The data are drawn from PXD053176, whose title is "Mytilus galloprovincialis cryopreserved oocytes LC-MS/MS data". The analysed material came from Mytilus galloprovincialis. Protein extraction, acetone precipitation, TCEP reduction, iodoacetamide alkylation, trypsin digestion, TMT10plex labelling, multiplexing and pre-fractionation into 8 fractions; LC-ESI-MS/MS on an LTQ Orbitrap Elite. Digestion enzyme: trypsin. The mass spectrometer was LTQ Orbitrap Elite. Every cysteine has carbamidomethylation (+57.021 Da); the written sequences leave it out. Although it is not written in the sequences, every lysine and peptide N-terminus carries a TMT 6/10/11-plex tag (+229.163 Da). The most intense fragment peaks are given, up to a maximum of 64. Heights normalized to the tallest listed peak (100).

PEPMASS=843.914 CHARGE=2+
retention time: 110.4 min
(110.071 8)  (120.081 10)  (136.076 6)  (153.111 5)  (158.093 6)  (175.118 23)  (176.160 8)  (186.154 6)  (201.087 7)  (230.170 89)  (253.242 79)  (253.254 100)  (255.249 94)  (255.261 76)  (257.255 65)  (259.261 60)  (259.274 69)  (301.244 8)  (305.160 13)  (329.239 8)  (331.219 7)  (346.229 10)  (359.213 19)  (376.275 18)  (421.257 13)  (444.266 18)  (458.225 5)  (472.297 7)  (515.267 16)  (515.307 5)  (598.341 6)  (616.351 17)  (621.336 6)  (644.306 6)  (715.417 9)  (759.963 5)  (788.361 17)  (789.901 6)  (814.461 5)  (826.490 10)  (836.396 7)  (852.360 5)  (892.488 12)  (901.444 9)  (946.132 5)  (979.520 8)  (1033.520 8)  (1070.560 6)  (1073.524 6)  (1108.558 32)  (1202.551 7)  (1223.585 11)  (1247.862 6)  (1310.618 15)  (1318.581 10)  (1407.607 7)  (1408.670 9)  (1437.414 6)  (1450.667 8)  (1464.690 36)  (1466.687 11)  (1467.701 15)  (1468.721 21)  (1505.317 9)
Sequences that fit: {"M[Oxidation]SDESGITAEVFR": 0.90}
Molecular formula: C68[13C]4H116N17[15N]O26S | Monoisotopic mass: 1685.8133 Da | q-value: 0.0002 | Order not shown by the fragments: I7-T8, A9-E10, V11-F12
Peak identities:
(110.071 8)(?)  (120.081 10)(immonium F)  (136.076 6)(?)  (153.111 5)(?)  (158.093 6)(y1-NH3)  (175.118 23)(y1)  (176.160 8)(?)  (186.154 6)(?)  (201.087 7)(?)  (230.170 89)(whole tag)  (253.242 79)(?)  (253.254 100)(?)  (255.249 94)(?)  (255.261 76)(?)  (257.255 65)(?)  (259.261 60)(?)  (259.274 69)(?)  (301.244 8)(?)  (305.160 13)(y2-NH3)  (329.239 8)(?)  (331.219 7)(?)  (346.229 10)(?)  (359.213 19)(?)  (376.275 18)(?)  (421.257 13)(y3)  (444.266 18)(?)  (458.225 5)(?)  (472.297 7)(?)  (515.267 16)(b3-CH4SO)  (515.307 5)(?)  (598.341 6)(?)  (616.351 17)(?)  (621.336 6)(y5)  (644.306 6)(b4-CH4SO)  (715.417 9)(?)  (759.963 5)(?)  (788.361 17)(b6-CH4SO)  (789.901 6)(?)  (814.461 5)(?)  (826.490 10)(?)  (836.396 7)(?)  (852.360 5)(b6)  (892.488 12)(y8)  (901.444 9)(b7-CH4SO)  (946.132 5)(?)  (979.520 8)(y9)  (1033.520 8)(?)  (1070.560 6)(?)  (1073.524 6)(b9-CH4SO)  (1108.558 32)(y10)  (1202.551 7)(?)  (1223.585 11)(y11)  (1247.862 6)(?)  (1310.618 15)(y12)  (1318.581 10)(?)  (1407.607 7)(?)  (1408.670 9)(?)  (1437.414 6)(?)  (1450.667 8)(?)  (1464.690 36)(?)  (1466.687 11)(?)  (1467.701 15)(?)  (1468.721 21)(?)  (1505.317 9)(?)